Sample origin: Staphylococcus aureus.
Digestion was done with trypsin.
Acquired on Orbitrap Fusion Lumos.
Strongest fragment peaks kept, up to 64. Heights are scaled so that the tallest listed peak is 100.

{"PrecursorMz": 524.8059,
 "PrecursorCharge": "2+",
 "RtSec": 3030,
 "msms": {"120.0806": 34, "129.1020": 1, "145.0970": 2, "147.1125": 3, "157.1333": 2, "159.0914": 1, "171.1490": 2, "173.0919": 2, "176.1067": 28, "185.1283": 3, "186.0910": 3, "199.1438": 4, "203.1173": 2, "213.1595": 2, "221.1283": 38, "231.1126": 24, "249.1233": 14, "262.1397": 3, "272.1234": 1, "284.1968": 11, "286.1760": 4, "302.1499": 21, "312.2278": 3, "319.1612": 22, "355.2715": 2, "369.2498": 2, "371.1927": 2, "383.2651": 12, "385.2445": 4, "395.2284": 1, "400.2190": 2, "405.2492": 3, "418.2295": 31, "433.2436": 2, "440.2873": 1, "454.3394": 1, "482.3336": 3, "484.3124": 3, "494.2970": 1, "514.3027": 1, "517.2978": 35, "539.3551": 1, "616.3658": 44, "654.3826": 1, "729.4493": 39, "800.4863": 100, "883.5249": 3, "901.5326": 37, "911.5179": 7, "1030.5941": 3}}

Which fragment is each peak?
F immonium (120.08); y1-H2O+ (129.10); TA-CO internal (145.10); y1+ (147.11); AL-CO internal (157.13); VV-CO internal (171.15); TA internal (173.09); AL internal (185.13); VV internal (199.14); LV internal (213.16); a2+ (221.13); b2-H2O+ (231.11); b2+ (249.12); y2+ (262.14); VGD internal (272.12); ALV internal (284.20); TAL internal (286.18); b3-H2O+ (302.15); LVV internal (312.23); y3+ (319.16); VVGD internal (371.19); ALVV internal (383.27); TALV internal (385.24); y4-H2O+ (400.22); a4+ (405.25); y4+ (418.23); b4+ (433.24); b5-H2O+ (514.30); y5+ (517.30); y6+ (616.37); y7+ (729.45); y8+ (800.49); y9-H2O+ (883.52); y9+ (901.53)

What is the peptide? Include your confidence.
FTALVVVGDK
Match confidence: very high, 99%

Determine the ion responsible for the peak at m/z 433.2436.
The peak at m/z 433.2436 belongs to b4+, i.e. the first 4 residues (FTAL), charge 1+.